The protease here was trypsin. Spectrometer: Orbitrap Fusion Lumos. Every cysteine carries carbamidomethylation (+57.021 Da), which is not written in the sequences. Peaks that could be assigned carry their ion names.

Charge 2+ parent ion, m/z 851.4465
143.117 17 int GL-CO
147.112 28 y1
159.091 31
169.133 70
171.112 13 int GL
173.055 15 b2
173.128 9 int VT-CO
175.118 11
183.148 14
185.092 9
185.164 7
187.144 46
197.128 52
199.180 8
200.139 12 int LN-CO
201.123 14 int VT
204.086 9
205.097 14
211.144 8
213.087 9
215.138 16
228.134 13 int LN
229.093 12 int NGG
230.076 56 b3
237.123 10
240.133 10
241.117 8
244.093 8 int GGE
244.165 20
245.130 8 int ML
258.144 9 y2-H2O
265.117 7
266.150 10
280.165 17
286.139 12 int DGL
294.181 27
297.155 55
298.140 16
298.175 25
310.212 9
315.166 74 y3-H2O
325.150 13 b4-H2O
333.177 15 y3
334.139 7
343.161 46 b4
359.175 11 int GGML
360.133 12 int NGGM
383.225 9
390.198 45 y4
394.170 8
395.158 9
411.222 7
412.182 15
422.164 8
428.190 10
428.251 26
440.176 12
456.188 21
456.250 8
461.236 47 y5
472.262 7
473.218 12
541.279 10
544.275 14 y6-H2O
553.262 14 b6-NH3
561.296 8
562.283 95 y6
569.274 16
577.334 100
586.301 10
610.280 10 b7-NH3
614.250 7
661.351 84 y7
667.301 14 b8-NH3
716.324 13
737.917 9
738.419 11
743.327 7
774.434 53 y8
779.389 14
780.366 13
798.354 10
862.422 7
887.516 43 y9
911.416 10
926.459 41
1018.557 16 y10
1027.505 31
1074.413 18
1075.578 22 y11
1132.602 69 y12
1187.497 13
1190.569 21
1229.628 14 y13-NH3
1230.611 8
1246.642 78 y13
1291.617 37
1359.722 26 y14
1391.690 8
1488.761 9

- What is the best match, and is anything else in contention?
    GDGLLNGGMLIVTAGGEK, very strong, 99%

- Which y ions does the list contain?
  y1, y3, y4, y5, y6, y7, y8, y9, y10, y11, y12, y13 and y14.

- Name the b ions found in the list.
  b2, b3 and b4.

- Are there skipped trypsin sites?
  No missed sites.